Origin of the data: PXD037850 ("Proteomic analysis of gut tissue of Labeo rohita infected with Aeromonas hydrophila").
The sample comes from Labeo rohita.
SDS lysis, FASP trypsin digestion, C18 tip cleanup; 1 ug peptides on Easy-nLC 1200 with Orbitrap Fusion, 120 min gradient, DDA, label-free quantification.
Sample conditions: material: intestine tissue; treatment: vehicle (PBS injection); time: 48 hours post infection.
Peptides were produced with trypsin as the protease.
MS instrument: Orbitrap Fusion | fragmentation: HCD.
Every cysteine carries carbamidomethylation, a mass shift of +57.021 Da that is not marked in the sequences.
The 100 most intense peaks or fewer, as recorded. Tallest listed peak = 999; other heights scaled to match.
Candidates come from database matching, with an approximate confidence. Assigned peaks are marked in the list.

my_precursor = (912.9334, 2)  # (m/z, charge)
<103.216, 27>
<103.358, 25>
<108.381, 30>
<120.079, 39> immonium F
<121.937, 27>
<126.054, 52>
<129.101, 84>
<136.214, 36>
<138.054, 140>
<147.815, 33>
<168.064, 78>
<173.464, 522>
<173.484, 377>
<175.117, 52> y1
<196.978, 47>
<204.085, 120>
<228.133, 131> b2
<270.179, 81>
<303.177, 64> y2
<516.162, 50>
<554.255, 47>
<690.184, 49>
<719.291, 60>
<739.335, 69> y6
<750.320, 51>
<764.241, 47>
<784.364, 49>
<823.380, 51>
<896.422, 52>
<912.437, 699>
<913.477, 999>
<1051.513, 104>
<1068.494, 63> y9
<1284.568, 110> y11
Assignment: VQEALSETEVSFSDQR
Reliability: 90%
Calculated monoisotopic mass: 1823.8537 Da; Precursor error: -0.8 ppm; Bonds covered: 6 of 15; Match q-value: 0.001; Protein: E3 ubiquitin-protein ligase TRIM39 (H4Q32_003086, A0ABQ8MPL8); Protein positions: 260-275; Precursor neutral mass: 1823.852 Da